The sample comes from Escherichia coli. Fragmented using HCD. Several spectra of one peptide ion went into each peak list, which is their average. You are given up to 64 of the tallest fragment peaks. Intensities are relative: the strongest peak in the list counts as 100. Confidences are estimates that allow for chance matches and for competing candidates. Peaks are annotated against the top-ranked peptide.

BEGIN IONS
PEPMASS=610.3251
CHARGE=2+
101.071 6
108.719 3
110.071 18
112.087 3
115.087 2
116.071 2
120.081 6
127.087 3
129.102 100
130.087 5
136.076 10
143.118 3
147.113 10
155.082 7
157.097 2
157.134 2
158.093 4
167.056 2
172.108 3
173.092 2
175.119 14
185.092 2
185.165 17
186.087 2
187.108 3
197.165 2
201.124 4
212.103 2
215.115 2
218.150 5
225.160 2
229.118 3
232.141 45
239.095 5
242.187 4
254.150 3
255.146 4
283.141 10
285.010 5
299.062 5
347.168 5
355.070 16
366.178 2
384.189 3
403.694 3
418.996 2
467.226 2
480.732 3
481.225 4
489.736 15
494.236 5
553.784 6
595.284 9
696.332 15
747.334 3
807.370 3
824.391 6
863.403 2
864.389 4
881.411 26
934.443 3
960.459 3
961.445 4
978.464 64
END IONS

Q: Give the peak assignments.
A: {"y1+ +R": 175.119, "y2+ +G": 232.141, "y3+ +D": 347.168, "y4+ +F": 494.236, "y5+ +T": 595.284, "y6+ +T": 696.332, "y7+ +Q": 824.391, "y8+ +G": 881.411, "y9+ +P": 978.464, "y9++": 489.736, "y10++ +K": 553.784, "b2+ +IK": 242.187, "y1-NH3+": 158.093, "y2-NH3+": 215.115, "y7-NH3+": 807.370, "y7-H2O++": 403.694, "y8-H2O+": 863.403, "y8-NH3+": 864.389, "y9-H2O+": 960.459, "y9-NH3+": 961.445, "y9-H2O++": 480.732, "y9-NH3++": 481.225, "b2-NH3+": 225.160, "b5-NH3++": 254.150, "internal-PG-CO": 127.087, "internal-PG": 155.082, "internal-GQ": 186.087, "internal-PGQ": 283.141, "internal-PGQT": 384.189, "Q immonium": 101.071, "R-NH3 immonium": 112.087, "F immonium": 120.081}

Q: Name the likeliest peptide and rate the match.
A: {"IKPGQTTFDGR": "99%"}

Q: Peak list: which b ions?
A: b2.

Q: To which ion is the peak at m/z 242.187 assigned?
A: m/z 242.187 is assigned as b2+, that is, the first 2 residues (IK), charge 1+.